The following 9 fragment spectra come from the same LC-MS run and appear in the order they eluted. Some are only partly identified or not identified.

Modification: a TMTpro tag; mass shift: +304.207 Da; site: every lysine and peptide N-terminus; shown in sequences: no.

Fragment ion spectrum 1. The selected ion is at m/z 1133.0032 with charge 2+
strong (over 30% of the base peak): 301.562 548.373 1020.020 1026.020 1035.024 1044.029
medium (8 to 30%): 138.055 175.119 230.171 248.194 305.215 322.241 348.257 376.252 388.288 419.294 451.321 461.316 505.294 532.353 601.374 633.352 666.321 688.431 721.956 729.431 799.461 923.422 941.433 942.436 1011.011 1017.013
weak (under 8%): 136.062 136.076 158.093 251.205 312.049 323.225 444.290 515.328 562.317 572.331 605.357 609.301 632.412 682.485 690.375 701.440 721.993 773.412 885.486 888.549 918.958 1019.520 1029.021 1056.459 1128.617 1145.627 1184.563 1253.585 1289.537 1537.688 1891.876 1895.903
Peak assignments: y1 at 175.119 | y5 at 609.301 | y6 at 666.321 | b1 at 461.316 | b2 at 532.353 | y1-NH3 at 158.093 | y9-H3PO4 at 923.422 | b2-NH3 at 515.328 | b3-H3PO4 at 601.374 | b4-H3PO4 at 729.431 | b8-H3PO4 at 1145.627 | immonium Y at 136.076 | tag ion at 305.215
Peptide matches:
1. RAS[Phospho]QSSLESST[Phospho]GPSYSR selected as M+1 20%
2. RAS[Phospho]QSSLESS[Phospho]TGPSYSR selected as M+1 15%
3. RAS[Phospho]QSS[Phospho]LESSTGPSYSR selected as M+1 15%
4. RAS[Phospho]QSSLES[Phospho]STGPSYSR selected as M+1 15%
Positional isomers that this scan does not fully resolve.

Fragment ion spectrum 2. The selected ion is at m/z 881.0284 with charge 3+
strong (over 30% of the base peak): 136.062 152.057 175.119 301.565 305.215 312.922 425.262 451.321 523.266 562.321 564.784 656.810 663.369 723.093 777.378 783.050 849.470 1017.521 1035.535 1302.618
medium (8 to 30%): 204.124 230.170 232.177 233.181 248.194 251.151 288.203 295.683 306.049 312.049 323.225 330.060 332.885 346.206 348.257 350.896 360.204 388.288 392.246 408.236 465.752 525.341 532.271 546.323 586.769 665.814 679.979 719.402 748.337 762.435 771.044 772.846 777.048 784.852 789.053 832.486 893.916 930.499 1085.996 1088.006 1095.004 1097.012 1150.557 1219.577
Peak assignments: y1 at 175.119 | y2 at 288.203 | y3 at 425.262 | y4 at 562.321 | y5 at 663.369 | y6 at 762.435 | y7 at 849.470 | y9 at 1035.535 | y10 at 1150.557 | b2++ at 295.683 | b3 at 719.402 | b3++ at 360.204 | y3-NH3 at 408.236 | y9-H2O at 1017.521 | y11-H3PO4 at 1219.577 | b5-H3PO4 at 930.499 | b5-H3PO4++ at 465.752 | b6-H3PO4++ at 523.266 | tag ion at 305.215
Peptide matches:
1. REEQT[Phospho]DT[Phospho]S[Phospho]DGESVTHHIR 99%

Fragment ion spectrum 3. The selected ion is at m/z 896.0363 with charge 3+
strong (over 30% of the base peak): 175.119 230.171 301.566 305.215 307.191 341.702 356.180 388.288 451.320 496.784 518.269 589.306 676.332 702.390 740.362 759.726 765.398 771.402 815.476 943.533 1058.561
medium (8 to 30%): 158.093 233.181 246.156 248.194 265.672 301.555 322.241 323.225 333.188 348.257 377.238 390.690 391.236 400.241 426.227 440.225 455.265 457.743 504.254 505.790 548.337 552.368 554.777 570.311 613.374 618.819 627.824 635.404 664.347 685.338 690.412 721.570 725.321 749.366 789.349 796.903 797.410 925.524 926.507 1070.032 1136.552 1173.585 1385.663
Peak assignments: y1 at 175.119 | y2 at 246.156 | y3 at 333.188 | y5 at 518.269 | y6 at 589.306 | y7 at 702.390 | y8 at 815.476 | y9 at 943.533 | y10 at 1058.561 | y11 at 1173.585 | y1-NH3 at 158.093 | y9-H2O at 925.524 | y9-NH3 at 926.507 | y13-H3PO4 at 1385.663 | b2-H3PO4++ at 265.672 | b3-H3PO4++ at 356.180 | tag ion at 305.215
Peptide matches:
1. S[Phospho]RT[Phospho]S[Phospho]VQT[Phospho]EDDQLIAGQSAR 90%

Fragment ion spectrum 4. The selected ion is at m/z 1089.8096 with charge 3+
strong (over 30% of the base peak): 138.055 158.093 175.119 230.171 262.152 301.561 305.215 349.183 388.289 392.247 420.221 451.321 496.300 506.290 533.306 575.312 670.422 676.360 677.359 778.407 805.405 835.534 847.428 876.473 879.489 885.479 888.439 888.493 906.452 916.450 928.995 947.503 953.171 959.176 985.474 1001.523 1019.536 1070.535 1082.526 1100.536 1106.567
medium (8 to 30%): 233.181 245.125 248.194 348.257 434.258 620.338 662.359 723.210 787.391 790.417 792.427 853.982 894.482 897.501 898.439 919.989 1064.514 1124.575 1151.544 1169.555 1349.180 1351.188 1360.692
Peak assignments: y1 at 175.119 | y2 at 262.152 | y3 at 349.183 | y4 at 420.221 | y5 at 533.306 | y6 at 620.338 | y7 at 677.359 | y8 at 778.407 | b1 at 392.247 | b2 at 506.290 | y1-NH3 at 158.093 | y2-NH3 at 245.125 | y9-H3PO4 at 847.428 | b3-H3PO4 at 575.312 | b4-H3PO4 at 676.360 | b5-H3PO4 at 805.405 | b6-H3PO4 at 906.452 | b7-H3PO4 at 1019.536 | b8-H3PO4 at 1106.567 | b11-H3PO4++ at 853.982 | b12-H3PO4++ at 897.501 | tag ion at 305.215
Peptide matches:
1. SNS[Phospho]TETLSPAKSPS[Phospho]S[Phospho]S[Phospho]TGSIASSR 35%
2. SNST[Phospho]ETLSPAKSPS[Phospho]S[Phospho]S[Phospho]TGSIASSR 15%
3. SNS[Phospho]TETLSPAKS[Phospho]PSS[Phospho]S[Phospho]TGSIASSR 10%
4. SNSTET[Phospho]LSPAKSPS[Phospho]S[Phospho]S[Phospho]TGSIASSR 10%
Positional isomers that this scan does not fully resolve.

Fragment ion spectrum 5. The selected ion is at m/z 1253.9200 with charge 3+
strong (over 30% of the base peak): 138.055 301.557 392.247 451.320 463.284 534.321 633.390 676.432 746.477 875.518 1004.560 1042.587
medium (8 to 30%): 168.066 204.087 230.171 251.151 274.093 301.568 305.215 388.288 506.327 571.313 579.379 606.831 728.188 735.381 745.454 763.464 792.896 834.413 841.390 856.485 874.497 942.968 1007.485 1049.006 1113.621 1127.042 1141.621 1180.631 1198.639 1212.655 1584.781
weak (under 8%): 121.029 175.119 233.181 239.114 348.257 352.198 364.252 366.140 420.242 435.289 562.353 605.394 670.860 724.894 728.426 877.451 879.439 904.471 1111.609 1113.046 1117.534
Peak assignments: y1 at 451.320 | y2 at 579.379 | y3 at 676.432 | b1 at 392.247 | b2 at 463.284 | b3 at 534.321 | b4 at 633.390 | b5 at 746.477 | b6 at 875.518 | b7 at 1004.560 | b8 at 1141.621 | b8++ at 571.313 | b9 at 1212.655 | b9++ at 606.831 | b10++ at 670.860 | b11++ at 735.381 | b12 at 1584.781 | b12++ at 792.896 | b15++ at 942.968 | b16++ at 1007.485 | y2-NH3 at 562.353 | y4-H3PO4 at 745.454 | y5-H3PO4 at 874.497 | y7-H3PO4 at 1042.587 | b13-H2O++ at 834.413 | b17-H3PO4++ at 1049.006 | b18-H3PO4++ at 1117.534 | a1 at 364.252 | a2 at 435.289 | a3 at 506.327 | a4 at 605.394 | a8 at 1113.621 | internal-HL at 251.151 | tag ion at 305.215
Peptide matches:
1. SAAVLEEHAQEDTAQET[Phospho]HLSSPAES[Phospho]PQK selected as M+1 50%
2. SAAVLEEHAQEDTAQETHLSS[Phospho]PAES[Phospho]PQK selected as M+1 25%
3. SAAVLEEHAQEDTAQETHLS[Phospho]SPAES[Phospho]PQK selected as M+1 10%
4. SAAVLEEHAQEDT[Phospho]AQETHLSSPAES[Phospho]PQK selected as M+1 5%
Positional isomers that this scan does not fully resolve.

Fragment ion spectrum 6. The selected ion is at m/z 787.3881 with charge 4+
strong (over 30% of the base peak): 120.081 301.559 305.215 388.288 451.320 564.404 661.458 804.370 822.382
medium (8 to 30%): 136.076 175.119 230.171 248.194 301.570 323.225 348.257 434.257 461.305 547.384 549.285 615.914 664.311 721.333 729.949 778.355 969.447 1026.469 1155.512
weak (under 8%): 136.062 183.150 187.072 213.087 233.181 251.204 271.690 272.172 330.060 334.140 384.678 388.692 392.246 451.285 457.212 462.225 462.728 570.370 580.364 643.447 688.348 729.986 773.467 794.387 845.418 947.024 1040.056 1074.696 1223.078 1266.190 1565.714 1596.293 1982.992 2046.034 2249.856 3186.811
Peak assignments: y1 at 451.320 | y2 at 564.404 | y3 at 661.458 | y4++ at 547.384 | y5++ at 615.914 | y8++ at 773.467 | b1 at 434.257 | b2 at 549.285 | b3 at 664.311 | b4 at 721.333 | b5 at 822.382 | b6 at 969.447 | b7 at 1026.469 | b8 at 1155.512 | y3-H2O at 643.447 | y11-H3PO4++ at 947.024 | y13-H3PO4++ at 1040.056 | b5-H2O at 804.370 | a5 at 794.387 | internal-GE at 187.072 | internal-FGE at 334.140 | internal-HK at 570.370 | immonium F at 120.081 | immonium Y at 136.076 | tag ion at 305.215
Peptide matches:
1. EDDGTFGEYS[Phospho]DAEDHKPLK selected as M+1 99%

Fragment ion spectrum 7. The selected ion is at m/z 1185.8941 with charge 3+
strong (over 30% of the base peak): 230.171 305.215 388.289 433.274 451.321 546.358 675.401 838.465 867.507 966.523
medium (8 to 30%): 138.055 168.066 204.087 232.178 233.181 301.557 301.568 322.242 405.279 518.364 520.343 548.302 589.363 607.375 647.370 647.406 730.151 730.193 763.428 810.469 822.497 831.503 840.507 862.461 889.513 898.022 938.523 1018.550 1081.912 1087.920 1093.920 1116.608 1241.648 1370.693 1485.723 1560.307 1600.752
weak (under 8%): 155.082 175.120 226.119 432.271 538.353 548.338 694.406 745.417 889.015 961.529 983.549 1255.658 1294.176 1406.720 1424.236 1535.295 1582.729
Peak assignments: y1 at 451.321 | y2 at 538.353 | b1 at 433.274 | b2 at 546.358 | b3 at 675.401 | b4 at 838.465 | b5 at 966.523 | b7 at 1241.648 | b8 at 1370.693 | b9 at 1485.723 | b10 at 1600.752 | y2-H2O at 520.343 | y3-H3PO4 at 607.375 | y4-H3PO4 at 694.406 | b10-H2O at 1582.729 | a1 at 405.279 | a2 at 518.364 | a3 at 647.406 | a4 at 810.469 | a5 at 938.523 | internal-DK at 548.338 | tag ion at 305.215
Peptide matches:
1. QLEYQQFEDDKLS[Phospho]QRS[Phospho]SS[Phospho]SK 40%
2. QLEYQQFEDDKLS[Phospho]QRS[Phospho]SSS[Phospho]K 35%
3. QLEYQQFEDDKLS[Phospho]QRS[Phospho]S[Phospho]SSK 10%
Positional isomers that this scan does not fully resolve.

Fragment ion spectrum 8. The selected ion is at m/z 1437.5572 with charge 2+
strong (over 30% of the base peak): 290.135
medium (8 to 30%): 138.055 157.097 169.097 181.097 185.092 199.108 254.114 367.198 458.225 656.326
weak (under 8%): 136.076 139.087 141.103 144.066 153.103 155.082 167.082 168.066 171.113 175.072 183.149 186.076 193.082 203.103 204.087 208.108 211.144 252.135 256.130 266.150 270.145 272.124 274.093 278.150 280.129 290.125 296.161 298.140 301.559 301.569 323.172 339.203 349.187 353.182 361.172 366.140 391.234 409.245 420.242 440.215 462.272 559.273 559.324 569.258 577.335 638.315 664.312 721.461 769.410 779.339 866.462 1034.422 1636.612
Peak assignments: y2 at 193.082 | y3 at 290.135 | y4 at 361.172 | y5 at 458.225 | y6 at 559.273 | y7 at 656.326 | y8 at 769.410 | y9 at 866.462 | b1 at 420.242 | b3 at 664.312 | b4 at 779.339 | y2-H2O at 175.072 | y3-H2O at 272.124 | y5-H2O at 440.215 | y7-H2O at 638.315 | b7-H3PO4 at 1034.422 | internal-AP-CO at 141.103 | internal-PS-CO at 157.097 | internal-PS-H2O at 167.082 | internal-AP at 169.097 | internal-PT-CO at 171.113 | internal-PT-H2O at 181.097 | internal-PL-CO at 183.149 | internal-PS at 185.092 | internal-PT at 199.108 | internal-PL at 211.144 | internal-TPA-H2O at 252.135 | internal-APS at 256.130 | internal-PAP at 266.150 | internal-TPA at 270.145 | internal-PTP-H2O at 278.150 | internal-PTP at 296.161 | internal-PAPS at 353.182 | internal-PTPA at 367.198 | internal-PLPT at 409.245 | internal-PLPTPA at 577.335 | immonium Y at 136.076
Peptide matches:
1. DEDDGS[Phospho]ESEEEYS[Phospho]APLPTPAPSS selected as M+1 40%
2. DEDDGSES[Phospho]EEEYS[Phospho]APLPTPAPSS selected as M+1 35%
3. DEDDGSESEEEY[Phospho]S[Phospho]APLPTPAPSS selected as M+1 10%
4. DEDDGS[Phospho]ES[Phospho]EEEYSAPLPTPAPSS selected as M+1 5%
Positional isomers that this scan does not fully resolve.

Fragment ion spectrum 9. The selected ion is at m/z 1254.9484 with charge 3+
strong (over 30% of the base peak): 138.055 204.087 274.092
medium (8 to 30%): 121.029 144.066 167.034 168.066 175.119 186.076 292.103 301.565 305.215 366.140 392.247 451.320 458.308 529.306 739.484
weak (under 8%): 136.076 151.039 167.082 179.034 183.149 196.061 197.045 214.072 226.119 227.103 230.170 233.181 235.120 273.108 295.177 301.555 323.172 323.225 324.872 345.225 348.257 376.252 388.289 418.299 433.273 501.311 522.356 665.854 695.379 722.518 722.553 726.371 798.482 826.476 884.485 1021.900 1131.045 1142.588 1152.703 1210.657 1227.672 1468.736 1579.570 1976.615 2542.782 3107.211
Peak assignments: y1 at 175.119 | y3 at 345.225 | y4 at 458.308 | y7 at 739.484 | b1 at 392.247 | b2 at 529.306 | b5 at 826.476 | y13-H3PO4 at 1227.672 | b4-H2O at 695.379 | b11-NH3 at 1468.736 | a2 at 501.311 | a5 at 798.482 | tag ion at 305.215
Peptide matches:
1. SHPSLSTTNQQM[Oxidation]S[Phospho]PIIQSVGSTSSS[Phospho]PALLGIR selected as M+1 35%
2. SHPSLSTTNQQM[Oxidation]SPIIQS[Phospho]VGSTSSS[Phospho]PALLGIR selected as M+1 10%
3. SHPSLSTTNQQM[Oxidation]S[Phospho]PIIQSVGSTS[Phospho]SSPALLGIR selected as M+1 5%
4. SHPSLSTTNQQM[Oxidation]S[Phospho]PIIQSVGS[Phospho]TSSSPALLGIR selected as M+1 5%
Positional isomers that this scan does not fully resolve.

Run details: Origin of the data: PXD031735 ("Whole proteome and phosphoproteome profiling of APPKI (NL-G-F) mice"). Source species: Mus musculus. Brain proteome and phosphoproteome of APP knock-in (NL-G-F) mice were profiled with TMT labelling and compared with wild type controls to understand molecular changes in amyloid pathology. The sample: material: brain. Protein digestion was performed with trypsin. These are HCD spectra acquired on Q Exactive HF.